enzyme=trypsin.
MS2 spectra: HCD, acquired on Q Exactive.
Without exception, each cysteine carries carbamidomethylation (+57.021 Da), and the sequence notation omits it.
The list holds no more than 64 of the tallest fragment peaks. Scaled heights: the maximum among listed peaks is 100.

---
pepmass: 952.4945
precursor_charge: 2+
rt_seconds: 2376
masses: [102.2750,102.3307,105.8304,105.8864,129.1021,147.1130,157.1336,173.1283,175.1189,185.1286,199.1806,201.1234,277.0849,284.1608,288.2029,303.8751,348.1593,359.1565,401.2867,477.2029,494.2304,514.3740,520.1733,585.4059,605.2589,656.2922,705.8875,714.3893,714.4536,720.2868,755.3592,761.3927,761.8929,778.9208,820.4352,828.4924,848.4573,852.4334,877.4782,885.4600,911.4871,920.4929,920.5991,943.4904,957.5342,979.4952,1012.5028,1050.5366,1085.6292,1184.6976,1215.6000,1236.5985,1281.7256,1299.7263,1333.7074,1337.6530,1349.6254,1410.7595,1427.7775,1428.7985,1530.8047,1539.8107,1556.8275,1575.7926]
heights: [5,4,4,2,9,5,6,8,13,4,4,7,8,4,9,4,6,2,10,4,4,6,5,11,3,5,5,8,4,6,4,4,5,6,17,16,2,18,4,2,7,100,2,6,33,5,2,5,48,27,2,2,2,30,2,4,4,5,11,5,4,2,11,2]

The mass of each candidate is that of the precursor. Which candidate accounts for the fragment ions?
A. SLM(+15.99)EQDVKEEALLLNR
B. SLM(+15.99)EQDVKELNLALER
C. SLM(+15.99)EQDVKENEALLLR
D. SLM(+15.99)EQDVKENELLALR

Option C.

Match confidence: secure, 99%
Ions assigned:
m/z 175.1189: y1+ +R
m/z 288.2029: y2+ +L
m/z 401.2867: y3+ +L
m/z 514.3740: y4+ +L
m/z 585.4059: y5+ +A
m/z 714.4536: y6+ +E
m/z 828.4924: y7+ +N
m/z 957.5342: y8+ +E
m/z 1085.6292: y9+ +K
m/z 1184.6976: y10+ +V
m/z 1299.7263: y11+ +D
m/z 1427.7775: y12+ +Q
m/z 714.3893: y12++
m/z 1556.8275: y13+ +E
m/z 778.9208: y13++
m/z 852.4334: y14++ +M(+15.99)
m/z 201.1234: b2+ +SL
m/z 348.1593: b3+ +M(+15.99)
m/z 477.2029: b4+ +E
m/z 605.2589: b5+ +Q
m/z 720.2868: b6+ +D
m/z 1281.7256: y11-H2O+
m/z 1410.7595: y12-NH3+
m/z 705.8875: y12-NH3++
m/z 1539.8107: y13-NH3+
m/z 820.4352: y14-CH4SO++
m/z 284.1608: b3-CH4SO+
m/z 656.2922: b6-CH4SO+
m/z 755.3592: b7-CH4SO+
m/z 173.1283: a2+
m/z 920.4929: precursor-CH4SO++
m/z 943.4904: precursor-H2O++
m/z 157.1336: internal-AL-CO
m/z 185.1286: internal-AL
m/z 277.0849: internal-M(+15.99)E
m/z 520.1733: internal-M(+15.99)EQD